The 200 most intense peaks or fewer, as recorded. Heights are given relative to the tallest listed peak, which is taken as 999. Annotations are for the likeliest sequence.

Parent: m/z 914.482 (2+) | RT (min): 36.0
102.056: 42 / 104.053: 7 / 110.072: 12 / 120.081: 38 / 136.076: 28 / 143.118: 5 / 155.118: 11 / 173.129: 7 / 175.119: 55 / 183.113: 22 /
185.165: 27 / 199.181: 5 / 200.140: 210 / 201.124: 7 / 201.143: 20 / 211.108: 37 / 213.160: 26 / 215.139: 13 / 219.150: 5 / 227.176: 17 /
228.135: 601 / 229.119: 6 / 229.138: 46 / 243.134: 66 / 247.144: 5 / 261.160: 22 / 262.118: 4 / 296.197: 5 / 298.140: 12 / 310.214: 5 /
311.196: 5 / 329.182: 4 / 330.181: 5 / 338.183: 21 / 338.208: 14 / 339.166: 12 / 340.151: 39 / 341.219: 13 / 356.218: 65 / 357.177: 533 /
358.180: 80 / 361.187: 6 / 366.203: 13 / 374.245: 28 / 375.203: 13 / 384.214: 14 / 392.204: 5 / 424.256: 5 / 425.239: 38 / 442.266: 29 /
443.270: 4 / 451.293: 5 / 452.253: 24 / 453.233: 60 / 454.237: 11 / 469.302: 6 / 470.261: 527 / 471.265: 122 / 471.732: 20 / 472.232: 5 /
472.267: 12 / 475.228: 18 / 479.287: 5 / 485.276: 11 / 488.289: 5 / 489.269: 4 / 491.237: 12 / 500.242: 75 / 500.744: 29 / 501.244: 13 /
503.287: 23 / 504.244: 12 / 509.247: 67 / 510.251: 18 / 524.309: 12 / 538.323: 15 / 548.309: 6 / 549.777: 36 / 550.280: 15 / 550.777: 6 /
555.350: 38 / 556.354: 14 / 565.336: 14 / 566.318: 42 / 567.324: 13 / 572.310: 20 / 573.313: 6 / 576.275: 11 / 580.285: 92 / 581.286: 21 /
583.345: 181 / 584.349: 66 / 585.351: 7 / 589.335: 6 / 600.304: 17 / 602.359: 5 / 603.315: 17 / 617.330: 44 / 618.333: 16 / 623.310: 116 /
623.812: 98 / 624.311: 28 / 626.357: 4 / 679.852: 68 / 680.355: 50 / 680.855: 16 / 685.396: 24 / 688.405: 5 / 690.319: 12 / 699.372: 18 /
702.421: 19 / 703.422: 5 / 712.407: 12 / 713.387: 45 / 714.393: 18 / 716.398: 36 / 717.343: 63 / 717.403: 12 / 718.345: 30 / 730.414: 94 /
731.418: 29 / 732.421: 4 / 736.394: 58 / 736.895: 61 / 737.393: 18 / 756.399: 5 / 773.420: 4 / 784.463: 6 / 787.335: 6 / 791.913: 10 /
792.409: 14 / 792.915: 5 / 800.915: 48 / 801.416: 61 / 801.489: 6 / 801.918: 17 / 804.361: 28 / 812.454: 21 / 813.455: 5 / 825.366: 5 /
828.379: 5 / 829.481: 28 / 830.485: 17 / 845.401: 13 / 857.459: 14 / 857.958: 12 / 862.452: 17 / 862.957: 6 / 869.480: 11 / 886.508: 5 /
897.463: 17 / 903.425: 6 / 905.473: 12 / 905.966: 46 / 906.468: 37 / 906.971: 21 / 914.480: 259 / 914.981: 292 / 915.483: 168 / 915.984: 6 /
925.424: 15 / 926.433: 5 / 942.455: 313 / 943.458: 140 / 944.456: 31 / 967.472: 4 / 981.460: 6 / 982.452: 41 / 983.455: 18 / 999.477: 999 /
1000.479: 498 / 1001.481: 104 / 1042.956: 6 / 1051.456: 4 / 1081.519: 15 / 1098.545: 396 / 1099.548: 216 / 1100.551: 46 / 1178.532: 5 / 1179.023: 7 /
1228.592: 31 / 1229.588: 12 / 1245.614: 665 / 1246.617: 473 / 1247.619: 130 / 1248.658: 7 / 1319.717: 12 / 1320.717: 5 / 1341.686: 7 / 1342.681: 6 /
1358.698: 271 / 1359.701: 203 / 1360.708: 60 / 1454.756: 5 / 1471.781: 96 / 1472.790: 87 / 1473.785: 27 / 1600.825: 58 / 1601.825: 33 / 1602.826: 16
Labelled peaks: 102.056 E immonium, 110.072 H immonium, 120.081 F immonium, 136.076 Y immonium, 175.119 y1, 199.181 int(LI-CO), 200.140 a2, 201.143 a2 isotope, 211.108 b2-NH3, 215.139 int(LE-CO), 219.150 int(FV-CO), 227.176 int(LI), 228.135 b2, 229.138 b2 isotope, 243.134 int(LE), 247.144 int(FV), 261.160 int(IF), 329.182 a3, 338.183 y2, 338.208 int(LEL-H2O), 339.166 b3-H2O, 340.151 b3-NH3, 356.218 int(LEL), 357.177 b3, 358.180 b3 isotope, 374.245 int(LIF), 442.266 a4, 443.270 a4 isotope, 452.253 b4-H2O, 453.233 b4-NH3, 454.237 b4-NH3 isotope, 469.302 int(LELI), 470.261 b4, 471.265 b4 isotope, 471.732 y8++, 472.232 y8++ isotope, 472.267 b4 2nd isotope, 491.237 y4-H2O, 500.242 y9++, 500.744 y9++ isotope, 501.244 y9++ 2nd isotope, 503.287 int(ELIF), 509.247 y4, 510.251 y4 isotope, 549.777 y10++, 550.280 y10++ isotope, 550.777 y10++ 2nd isotope, 555.350 a5, 556.354 a5 isotope, 565.336 b5-H2O, 566.318 b5-NH3, 567.324 b5-NH3 isotope, 580.285 y5, 581.286 y5 isotope, 583.345 b5, 584.349 b5 isotope, 585.351 b5 2nd isotope, 623.310 y11++, 623.812 y11++ isotope, 624.311 y11++ 2nd isotope, 679.852 y12++, 680.355 y12++ isotope, 680.855 y12++ 2nd isotope, 702.421 a6, 703.422 a6 isotope, 712.407 b6-H2O, 713.387 b6-NH3, 714.393 b6-NH3 isotope, 717.343 y6, 718.345 y6 isotope, 730.414 b6, 731.418 b6 isotope, 732.421 b6 2nd isotope, 736.394 y13++, 736.895 y13++ isotope, 737.393 y13++ 2nd isotope, 791.913 y14-H2O++, 792.409 y14-NH3++, 792.915 y14-NH3++ isotope, 800.915 y14++, 801.416 y14++ isotope, 801.489 a7, 801.918 y14++ 2nd isotope, 812.454 b7-NH3, 813.455 b7-NH3 isotope, 828.379 y7-NH3, 829.481 b7, 830.485 b7 isotope, 845.401 y7, 857.459 y15++, 857.958 y15++ isotope, 869.480 b8-NH3, 886.508 b8, 905.473 precursor-H2O++, 905.966 precursor-NH3++, 906.468 precursor-NH3++ isotope, 906.971 precursor-NH3++ 2nd isotope, 914.480 precursor++, 914.981 precursor++ isotope, 915.483 precursor++ 2nd isotope, 915.984 precursor++ 3rd isotope, 925.424 y8-NH3, 926.433 y8-NH3 isotope, 942.455 y8, 943.458 y8 isotope, 944.456 y8 2nd isotope, 982.452 y9-NH3, 983.455 y9-NH3 isotope, 999.477 y9, 1000.479 y9 isotope, 1001.481 y9 2nd isotope, 1081.519 y10-NH3, 1098.545 y10, 1099.548 y10 isotope, 1100.551 y10 2nd isotope, 1228.592 y11-NH3, 1229.588 y11-NH3 isotope, 1245.614 y11, 1246.617 y11 isotope, 1247.619 y11 2nd isotope, 1319.717 b12, 1320.717 b12 isotope, 1358.698 y12, 1359.701 y12 isotope, 1360.708 y12 2nd isotope, 1454.756 y13-NH3, 1471.781 y13, 1472.790 y13 isotope, 1473.785 y13 2nd isotope, 1600.825 y14, 1601.825 y14 isotope, 1602.826 y14 2nd isotope
Possible sequences:
1. NLELIFVGPQHAGNYR 99%
Modifications: none; Chemical formula: C83H126N24O23; Theoretical neutral mass: 1826.9428 Da; Matched intensity: 93%; From protein: Alpha-1B-glycoprotein (A1BG, P04217)

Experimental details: The material is from Homo sapiens. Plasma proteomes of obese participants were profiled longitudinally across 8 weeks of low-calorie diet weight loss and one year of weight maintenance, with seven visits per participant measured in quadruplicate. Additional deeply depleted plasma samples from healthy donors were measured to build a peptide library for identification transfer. Sample details: material: blood plasma. The method of fragmentation was HCD.